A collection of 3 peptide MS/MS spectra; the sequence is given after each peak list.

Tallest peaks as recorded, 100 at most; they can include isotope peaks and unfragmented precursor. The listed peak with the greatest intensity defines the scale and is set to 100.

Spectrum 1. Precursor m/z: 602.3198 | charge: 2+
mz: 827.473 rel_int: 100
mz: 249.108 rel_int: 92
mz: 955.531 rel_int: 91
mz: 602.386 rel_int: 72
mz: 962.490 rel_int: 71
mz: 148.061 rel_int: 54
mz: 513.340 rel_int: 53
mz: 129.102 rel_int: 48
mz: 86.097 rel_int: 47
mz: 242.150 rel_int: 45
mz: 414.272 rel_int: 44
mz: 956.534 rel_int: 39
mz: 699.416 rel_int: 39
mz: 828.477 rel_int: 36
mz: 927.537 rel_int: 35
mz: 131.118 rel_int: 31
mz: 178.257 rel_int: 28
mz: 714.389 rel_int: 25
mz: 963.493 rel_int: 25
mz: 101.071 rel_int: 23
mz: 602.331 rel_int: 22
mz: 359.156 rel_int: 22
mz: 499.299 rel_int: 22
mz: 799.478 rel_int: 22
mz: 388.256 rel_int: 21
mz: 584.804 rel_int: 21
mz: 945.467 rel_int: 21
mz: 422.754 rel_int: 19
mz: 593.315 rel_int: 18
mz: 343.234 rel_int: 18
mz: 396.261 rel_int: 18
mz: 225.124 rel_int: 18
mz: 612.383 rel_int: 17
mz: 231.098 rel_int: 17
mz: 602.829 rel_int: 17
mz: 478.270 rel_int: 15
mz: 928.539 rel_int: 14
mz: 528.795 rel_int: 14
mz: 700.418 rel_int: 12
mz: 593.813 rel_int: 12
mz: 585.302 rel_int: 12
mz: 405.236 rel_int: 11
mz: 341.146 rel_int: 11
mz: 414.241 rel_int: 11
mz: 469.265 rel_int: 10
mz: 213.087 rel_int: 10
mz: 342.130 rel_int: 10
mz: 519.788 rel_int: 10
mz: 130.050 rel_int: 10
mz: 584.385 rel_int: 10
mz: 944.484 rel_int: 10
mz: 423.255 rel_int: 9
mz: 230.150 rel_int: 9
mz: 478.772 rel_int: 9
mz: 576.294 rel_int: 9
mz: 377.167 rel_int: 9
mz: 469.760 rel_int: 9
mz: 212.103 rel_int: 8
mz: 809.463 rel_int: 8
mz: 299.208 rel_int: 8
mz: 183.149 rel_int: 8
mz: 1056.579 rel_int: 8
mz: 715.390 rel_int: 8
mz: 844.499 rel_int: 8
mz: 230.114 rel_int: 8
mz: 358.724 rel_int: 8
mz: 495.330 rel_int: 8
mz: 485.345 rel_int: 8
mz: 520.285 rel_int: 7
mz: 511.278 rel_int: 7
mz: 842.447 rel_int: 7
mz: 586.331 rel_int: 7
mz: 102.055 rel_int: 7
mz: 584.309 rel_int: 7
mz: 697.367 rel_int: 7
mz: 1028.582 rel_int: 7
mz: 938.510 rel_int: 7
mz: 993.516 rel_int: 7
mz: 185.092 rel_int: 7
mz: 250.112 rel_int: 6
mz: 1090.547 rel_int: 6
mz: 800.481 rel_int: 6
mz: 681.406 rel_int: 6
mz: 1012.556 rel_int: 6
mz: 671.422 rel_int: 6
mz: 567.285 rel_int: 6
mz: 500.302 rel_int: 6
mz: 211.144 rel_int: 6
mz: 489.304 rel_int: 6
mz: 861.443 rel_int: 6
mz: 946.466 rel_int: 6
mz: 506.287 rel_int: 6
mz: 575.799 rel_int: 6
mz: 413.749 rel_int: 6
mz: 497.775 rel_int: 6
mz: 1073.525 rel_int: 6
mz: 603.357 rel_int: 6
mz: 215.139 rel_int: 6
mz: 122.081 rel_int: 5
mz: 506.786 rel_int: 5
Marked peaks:
148.061	y1
249.108	y2
377.167	y3
861.443	y7
962.490	y8
1090.547	y9
242.150	b2
499.299	b4
612.383	b5
699.416	b6
827.473	b7
414.241	b7^2
955.531	b8
478.270	b8^2
1056.579	b9
528.795	b9^2
130.050	y1-H2O
231.098	y2-H2O
359.156	y3-H2O
944.484	y8-H2O
945.467	y8-NH3
1073.525	y9-NH3
225.124	b2-NH3
681.406	b6-H2O
809.463	b7-H2O
405.236	b7-H2O^2
938.510	b8-NH3
469.265	b8-H2O^2
469.760	b8-NH3^2
519.788	b9-H2O^2
584.385	a5
671.422	a6
799.478	a7
927.537	a8
1028.582	a9
593.315	parent-H2O^2
212.103	QT-H2O internal
230.114	QT internal
86.097	imm L/I
101.071	imm Q
102.055	imm E
250.112	y2+i
478.772	b8^2+i
500.302	b4+i
520.285	b9-H2O^2+i
593.813	parent-H2O^2+i
700.418	b6+i
800.481	a7+i
828.477	b7+i
928.539	a8+i
946.466	y8-NH3+i
956.534	b8+i
963.493	y8+i
Candidate peptides:
1) LQTRLSQQTE (prob. 0.99)

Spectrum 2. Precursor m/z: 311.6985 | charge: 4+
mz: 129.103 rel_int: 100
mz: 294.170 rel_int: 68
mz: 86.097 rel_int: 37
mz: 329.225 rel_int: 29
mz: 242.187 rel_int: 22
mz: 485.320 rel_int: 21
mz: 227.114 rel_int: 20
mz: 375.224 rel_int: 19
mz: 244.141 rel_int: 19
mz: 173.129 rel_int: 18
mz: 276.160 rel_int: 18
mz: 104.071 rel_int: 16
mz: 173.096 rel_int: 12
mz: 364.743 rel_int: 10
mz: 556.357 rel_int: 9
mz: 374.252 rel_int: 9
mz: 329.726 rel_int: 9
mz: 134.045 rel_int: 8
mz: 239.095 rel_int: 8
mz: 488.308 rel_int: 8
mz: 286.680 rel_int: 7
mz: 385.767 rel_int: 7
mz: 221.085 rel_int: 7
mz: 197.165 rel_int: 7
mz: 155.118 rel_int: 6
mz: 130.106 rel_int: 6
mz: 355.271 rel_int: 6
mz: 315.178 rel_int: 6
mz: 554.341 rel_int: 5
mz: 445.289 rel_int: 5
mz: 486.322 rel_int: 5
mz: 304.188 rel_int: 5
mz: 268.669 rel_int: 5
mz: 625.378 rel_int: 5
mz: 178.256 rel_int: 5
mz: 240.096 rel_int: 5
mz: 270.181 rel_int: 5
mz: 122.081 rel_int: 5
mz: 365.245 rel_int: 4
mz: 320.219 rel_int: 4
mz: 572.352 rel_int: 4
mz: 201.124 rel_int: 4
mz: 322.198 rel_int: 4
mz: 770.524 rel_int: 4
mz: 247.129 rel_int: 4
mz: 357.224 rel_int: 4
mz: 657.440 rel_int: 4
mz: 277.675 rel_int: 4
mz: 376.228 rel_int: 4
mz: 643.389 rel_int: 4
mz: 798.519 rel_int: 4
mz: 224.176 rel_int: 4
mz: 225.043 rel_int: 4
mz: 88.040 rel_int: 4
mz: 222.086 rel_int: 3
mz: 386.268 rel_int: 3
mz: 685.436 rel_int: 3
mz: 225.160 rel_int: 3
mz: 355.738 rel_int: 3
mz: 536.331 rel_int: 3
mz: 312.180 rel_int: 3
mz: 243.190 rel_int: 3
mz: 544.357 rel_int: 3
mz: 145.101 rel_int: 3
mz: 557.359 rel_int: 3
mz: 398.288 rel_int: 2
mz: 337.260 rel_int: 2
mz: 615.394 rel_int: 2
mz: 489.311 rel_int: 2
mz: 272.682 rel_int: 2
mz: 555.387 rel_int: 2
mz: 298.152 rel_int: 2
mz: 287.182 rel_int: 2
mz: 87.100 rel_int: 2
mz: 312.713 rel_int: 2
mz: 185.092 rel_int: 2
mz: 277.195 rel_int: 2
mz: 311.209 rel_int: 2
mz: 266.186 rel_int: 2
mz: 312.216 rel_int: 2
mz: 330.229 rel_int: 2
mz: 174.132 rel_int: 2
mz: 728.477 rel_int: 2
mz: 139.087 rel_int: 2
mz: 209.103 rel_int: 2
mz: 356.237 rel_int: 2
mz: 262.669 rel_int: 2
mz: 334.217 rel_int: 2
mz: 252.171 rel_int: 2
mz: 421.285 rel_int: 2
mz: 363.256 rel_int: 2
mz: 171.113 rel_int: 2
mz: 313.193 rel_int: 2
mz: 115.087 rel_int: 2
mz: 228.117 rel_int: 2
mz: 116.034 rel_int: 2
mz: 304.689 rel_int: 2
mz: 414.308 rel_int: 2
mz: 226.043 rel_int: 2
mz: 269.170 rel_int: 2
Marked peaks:
134.045	y1
247.129	y2
375.224	y3
488.308	y4
315.178	b3
556.357	b5
643.389	b6
322.198	b6^2
116.034	y1-H2O
298.152	b3-NH3
625.378	b6-H2O
615.394	a6
86.097	imm L/I
88.040	imm D
87.100	imm L/I+i
376.228	y3+i
489.311	y4+i
557.359	b5+i
Candidate peptides:
1) ASRLKSILKLD (prob. 0.99)

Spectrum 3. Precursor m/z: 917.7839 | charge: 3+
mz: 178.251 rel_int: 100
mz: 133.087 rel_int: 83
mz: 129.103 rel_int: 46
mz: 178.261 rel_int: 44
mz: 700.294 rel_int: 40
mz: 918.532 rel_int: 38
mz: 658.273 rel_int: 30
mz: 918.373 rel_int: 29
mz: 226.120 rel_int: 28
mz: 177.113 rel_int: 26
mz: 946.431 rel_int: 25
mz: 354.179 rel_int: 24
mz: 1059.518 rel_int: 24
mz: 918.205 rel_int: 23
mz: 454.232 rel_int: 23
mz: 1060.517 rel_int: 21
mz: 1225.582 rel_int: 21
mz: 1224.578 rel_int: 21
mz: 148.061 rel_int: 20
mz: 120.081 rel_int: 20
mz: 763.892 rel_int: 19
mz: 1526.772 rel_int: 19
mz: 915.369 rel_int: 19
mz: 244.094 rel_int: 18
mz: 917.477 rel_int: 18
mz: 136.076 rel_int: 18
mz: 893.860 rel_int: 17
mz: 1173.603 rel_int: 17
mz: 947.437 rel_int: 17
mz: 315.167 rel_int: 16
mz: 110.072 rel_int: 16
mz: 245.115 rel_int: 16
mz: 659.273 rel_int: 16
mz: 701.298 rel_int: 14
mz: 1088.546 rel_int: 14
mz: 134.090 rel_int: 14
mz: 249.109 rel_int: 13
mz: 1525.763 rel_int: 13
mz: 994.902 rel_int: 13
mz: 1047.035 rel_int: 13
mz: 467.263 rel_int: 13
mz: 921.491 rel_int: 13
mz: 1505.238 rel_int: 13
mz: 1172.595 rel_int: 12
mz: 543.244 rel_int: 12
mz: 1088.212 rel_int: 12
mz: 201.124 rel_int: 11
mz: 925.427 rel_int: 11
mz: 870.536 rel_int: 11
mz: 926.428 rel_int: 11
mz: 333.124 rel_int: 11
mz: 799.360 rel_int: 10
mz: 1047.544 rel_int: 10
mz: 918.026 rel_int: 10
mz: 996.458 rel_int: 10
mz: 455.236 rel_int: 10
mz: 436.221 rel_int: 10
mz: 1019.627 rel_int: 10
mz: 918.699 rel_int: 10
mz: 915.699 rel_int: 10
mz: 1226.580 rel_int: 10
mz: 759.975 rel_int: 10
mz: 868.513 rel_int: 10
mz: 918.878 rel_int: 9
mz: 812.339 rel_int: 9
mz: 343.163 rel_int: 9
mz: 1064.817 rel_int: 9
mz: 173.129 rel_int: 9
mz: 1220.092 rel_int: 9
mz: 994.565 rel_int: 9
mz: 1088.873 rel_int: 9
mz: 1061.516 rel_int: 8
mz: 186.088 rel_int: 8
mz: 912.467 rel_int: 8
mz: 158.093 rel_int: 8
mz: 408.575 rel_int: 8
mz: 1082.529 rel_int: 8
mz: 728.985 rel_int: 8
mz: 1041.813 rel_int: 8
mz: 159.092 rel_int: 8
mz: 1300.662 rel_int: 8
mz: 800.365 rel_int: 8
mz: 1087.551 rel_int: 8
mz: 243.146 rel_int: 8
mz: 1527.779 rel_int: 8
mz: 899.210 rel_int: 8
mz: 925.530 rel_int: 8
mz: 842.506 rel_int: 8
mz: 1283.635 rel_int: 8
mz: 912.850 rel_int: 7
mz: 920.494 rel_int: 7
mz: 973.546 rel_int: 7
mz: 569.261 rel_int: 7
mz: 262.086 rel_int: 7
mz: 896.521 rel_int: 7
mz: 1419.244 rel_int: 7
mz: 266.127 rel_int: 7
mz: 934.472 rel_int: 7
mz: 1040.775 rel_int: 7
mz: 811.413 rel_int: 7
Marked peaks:
148.061	y1
249.109	y2
700.294	y6
799.360	y7
946.431	y8
1059.518	y9
1172.595	y10
1300.662	y11
1525.763	y13
244.094	b3
343.163	b4
543.244	b6
658.273	b7
812.339	b9
925.427	b10
996.458	b11
1224.578	b13
1283.635	y11-NH3
811.413	y14-NH3^2
315.167	a4
354.179	PQQ internal
454.232	DLPQ internal
467.263	LPQQ internal
110.072	imm H
120.081	imm F
455.236	DLPQ internal+i
659.273	b7+i
701.298	y6+i
800.365	y7+i
926.428	b10+i
947.437	y8+i
1060.517	y9+i
1061.516	y9+2i
1173.603	y10+i
1225.582	b13+i
1226.580	b13+2i
1526.772	y13+i
1527.779	y13+2i
Candidate peptides:
1) AGDVEADPGLADLPQQLLFVHQGETE via the M+2 peak (prob. 0.98)

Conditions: The sample was sourced from Homo sapiens. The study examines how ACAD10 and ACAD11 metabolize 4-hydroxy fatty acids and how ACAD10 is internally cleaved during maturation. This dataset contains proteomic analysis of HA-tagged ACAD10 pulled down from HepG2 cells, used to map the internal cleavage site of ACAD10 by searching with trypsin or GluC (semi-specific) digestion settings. Enzymatic digestion was performed using Glu-C. Fragment spectra were generated by HCD and measured on Orbitrap Fusion Lumos.